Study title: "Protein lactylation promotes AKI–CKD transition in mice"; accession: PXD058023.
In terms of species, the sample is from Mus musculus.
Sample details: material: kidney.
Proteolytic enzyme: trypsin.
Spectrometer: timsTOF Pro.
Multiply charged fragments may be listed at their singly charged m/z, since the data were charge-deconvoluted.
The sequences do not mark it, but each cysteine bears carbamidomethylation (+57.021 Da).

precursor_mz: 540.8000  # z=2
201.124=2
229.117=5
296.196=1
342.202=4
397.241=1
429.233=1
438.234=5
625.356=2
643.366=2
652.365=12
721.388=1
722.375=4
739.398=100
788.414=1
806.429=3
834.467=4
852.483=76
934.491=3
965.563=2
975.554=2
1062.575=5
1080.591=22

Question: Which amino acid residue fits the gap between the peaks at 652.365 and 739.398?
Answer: The residue mass of serine (S) is 87.032, which matches the gap of 87.033.

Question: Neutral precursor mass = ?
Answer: In daltons, 1079.585, from (m/z − 1.00728) × 2.

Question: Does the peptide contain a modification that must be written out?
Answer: Yes, it carries hydroxyisobutyrylation on K5.

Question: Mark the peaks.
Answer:
201.124 → a2
229.117 → b2
342.202 → b3
429.233 → b4
438.234 → y3
625.356 → b5-H2O
643.366 → b5
652.365 → y4
721.388 → y5-H2O
722.375 → y5-NH3
739.398 → y5
788.414 → b6-H2O
806.429 → b6
834.467 → y6-H2O
852.483 → y6
934.491 → b7
965.563 → y7
1080.591 → precursor

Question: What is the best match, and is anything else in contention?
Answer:
- DLISK(hib)YQK, probability 90%

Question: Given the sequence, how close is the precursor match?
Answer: Calculated m/z 540.8004 implies an error of -0.8 ppm.

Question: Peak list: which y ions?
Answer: y3, y4, y5, y6 and y7.

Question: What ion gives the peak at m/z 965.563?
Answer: Ion y7 is the peak at m/z 965.563: the last 7 residues (LISKYQK), charge 1+.